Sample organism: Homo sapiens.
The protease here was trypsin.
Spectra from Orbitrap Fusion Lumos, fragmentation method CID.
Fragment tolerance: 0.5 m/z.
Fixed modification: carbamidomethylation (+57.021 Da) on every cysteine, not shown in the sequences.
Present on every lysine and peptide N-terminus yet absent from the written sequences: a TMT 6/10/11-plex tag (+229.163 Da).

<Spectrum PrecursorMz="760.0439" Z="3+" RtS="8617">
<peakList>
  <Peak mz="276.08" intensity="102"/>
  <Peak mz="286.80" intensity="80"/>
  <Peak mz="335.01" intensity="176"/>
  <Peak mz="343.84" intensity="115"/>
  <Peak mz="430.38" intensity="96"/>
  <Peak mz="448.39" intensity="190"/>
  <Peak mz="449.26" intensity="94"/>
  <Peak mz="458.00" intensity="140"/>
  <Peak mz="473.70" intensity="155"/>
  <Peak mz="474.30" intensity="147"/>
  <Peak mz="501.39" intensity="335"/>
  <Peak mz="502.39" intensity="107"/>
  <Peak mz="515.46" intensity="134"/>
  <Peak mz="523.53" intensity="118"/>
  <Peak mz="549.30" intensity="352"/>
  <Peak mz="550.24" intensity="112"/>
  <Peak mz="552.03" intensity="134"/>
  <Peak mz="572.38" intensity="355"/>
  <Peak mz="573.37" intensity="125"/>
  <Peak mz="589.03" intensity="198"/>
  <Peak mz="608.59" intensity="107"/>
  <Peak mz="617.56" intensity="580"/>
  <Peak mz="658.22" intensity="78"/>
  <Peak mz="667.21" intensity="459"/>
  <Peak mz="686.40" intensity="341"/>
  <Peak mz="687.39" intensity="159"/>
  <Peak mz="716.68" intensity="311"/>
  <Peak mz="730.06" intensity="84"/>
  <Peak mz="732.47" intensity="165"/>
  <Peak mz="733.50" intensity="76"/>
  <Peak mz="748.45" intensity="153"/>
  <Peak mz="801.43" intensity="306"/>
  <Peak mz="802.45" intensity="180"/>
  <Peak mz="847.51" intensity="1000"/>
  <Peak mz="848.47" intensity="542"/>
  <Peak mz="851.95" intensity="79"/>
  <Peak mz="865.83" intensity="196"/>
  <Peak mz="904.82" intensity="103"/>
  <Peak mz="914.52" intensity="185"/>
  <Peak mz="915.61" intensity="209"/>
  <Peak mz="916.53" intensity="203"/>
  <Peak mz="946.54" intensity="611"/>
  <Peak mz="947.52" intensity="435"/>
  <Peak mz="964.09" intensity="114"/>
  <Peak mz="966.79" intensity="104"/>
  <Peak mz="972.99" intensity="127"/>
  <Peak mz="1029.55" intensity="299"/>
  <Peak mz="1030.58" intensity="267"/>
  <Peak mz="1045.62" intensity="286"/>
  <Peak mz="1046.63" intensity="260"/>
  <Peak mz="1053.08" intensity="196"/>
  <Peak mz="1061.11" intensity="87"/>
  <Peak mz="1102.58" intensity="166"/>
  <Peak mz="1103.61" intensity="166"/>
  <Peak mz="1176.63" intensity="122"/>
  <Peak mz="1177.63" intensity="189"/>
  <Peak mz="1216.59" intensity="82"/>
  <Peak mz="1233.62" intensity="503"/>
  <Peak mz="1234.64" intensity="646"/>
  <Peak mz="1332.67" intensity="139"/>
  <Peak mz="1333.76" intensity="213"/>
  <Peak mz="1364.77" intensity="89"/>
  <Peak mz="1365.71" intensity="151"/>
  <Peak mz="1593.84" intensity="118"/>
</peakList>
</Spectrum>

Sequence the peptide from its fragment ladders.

The precursor appears at m/z 760.0439 with charge 3+; its neutral mass is 2277.110 Da.

y series, C-terminal end first, starting from the mass of water plus a proton (19.018):
y ion 448.39: +429.37 = a gap, not read here
y ion 549.30: +100.91 = T
y ion 686.40: +137.10 = H
y ion 801.43: +115.03 = D
y ion 914.52: +113.09 = L/I
y ion 1029.55: +115.03 = D
y ion 1176.63: +147.08 = F
y ion 1233.62: +56.99 = G
y ion 1332.67: +99.05 = V
Going from the last y ion to the whole peptide (MH+): 945.45 = a gap, not read here

b ladder from the N-terminus, baseline proton = 1.007:
b2 430.38: +429.37 = a gap that could be A + E, or L/I + S, or T + V, after taking off the terminal +229.16
b3 501.39: +71.01 = A
b4 572.38: +70.99 = A
b5 732.47: +160.09 = C(+57.02)
b6 847.51: +115.04 = D
b7 946.54: +99.03 = V
b8 1045.62: +99.08 = V
b9 1102.58: +56.96 = G
b11 1364.77: +262.19 = a gap that could be D + F, or D + M(+15.99), or M + M, or V + Y

The steps fix <429.37>AACDVVGFDLDHT<429.37>, where a mass stands for residues that they leave open. I and L are not distinguished.

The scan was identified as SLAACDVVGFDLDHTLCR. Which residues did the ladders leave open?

429.37 = [TMT6plex]-SL (calculated 429.279)
429.37 = LC[Carbamidomethyl]R (calculated 429.216)
Peptide mass: 2277.108 Da (calculated).

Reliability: 99%
Peak annotations:
* 847.51 = b6
* 946.54 = b7
* 617.56 = y10²⁺
* 848.47 = b6 13C
* 1233.62 = y10
* 667.21 = y11²⁺
* 947.52 = b7 13C
* 572.38 = b4
* 549.30 = y4
* 686.40 = y5
* 501.39 = b3
* 716.68 = y12²⁺
* 801.43 = y6
* 1029.55 = y8
* 1045.62 = b8
* 589.03 = y9²⁺
* 865.83 = b14²⁺
* 448.39 = y3
* 914.52 = y7
* 802.45 = y6 13C
* 1102.58 = b9
* 732.47 = b5
* 687.39 = y5 13C
* 458.00 = y7²⁺
* 1332.67 = y11
* 552.03 = b9²⁺
* 515.46 = y8²⁺
* 573.37 = b4 13C
* 1176.63 = y9
* 523.53 = b8²⁺
* 343.84 = y5²⁺
* 550.24 = y4 13C
* 502.39 = b3 13C
* 430.38 = b2
* 1364.77 = b11
* 1216.59 = y10-NH3
* 733.50 = b5 13C